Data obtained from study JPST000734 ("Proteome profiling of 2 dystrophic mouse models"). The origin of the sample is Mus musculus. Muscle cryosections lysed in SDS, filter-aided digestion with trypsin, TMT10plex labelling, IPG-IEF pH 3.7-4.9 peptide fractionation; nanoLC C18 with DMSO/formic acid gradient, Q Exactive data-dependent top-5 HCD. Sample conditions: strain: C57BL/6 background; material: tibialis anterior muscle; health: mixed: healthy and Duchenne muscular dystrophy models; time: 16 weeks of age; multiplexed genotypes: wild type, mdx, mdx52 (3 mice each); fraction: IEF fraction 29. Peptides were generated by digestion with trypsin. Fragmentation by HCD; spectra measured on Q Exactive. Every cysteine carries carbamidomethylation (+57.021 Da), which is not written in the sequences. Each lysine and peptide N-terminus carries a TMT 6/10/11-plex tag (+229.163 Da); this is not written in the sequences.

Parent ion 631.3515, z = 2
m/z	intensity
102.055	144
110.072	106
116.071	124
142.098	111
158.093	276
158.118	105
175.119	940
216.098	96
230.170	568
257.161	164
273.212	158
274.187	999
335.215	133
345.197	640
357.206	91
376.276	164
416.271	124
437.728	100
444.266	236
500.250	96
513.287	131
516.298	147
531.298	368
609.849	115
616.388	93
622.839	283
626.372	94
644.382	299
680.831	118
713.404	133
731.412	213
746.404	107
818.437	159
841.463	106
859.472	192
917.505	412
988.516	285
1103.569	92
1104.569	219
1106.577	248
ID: DVSLSQEVR (0.99)
Precursor mass error: +0.6 ppm | Explained intensity: 76% | Bonds covered: 8 of 8 | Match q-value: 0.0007 | Residues whose order the peaks leave open: none
Peaks accounted for: 102.055 is imm(E), 158.093 is y1-17, 175.119 is y1, 216.098 is int. SQ, 230.170 is intact tag, 257.161 is y2-17, 274.187 is y2, 345.197 is b1, 416.271 is a2, 444.266 is b2, 513.287 is b3-18, 531.298 is b3, 616.388 is a4, 622.839 is p-17(2+), 626.372 is b4-18, 644.382 is b4, 713.404 is b5-18, 731.412 is b5, 818.437 is y7, 841.463 is b6-18, 859.472 is b6, 917.505 is y8, 988.516 is b7